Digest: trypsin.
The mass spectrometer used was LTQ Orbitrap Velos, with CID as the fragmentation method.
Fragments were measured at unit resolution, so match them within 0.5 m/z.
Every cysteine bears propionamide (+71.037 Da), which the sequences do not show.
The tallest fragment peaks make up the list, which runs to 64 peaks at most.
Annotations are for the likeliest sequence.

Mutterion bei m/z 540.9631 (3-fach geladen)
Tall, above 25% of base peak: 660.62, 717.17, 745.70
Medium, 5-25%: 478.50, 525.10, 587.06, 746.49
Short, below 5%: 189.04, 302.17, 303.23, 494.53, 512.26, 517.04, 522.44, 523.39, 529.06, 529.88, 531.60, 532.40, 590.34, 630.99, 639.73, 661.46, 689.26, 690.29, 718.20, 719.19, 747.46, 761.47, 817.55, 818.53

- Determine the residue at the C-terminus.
  Lysine (K)

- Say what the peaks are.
  y10^2	587.06
y11^2 +F	660.62
y12^2 +I	717.17
y12^3	478.50
y13^2 +G	745.70
b2 +MG	189.04
b3 +I	302.17

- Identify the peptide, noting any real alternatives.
  1. MGIFNAIITIEDRK	0.99

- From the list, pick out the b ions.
  b2 and b3.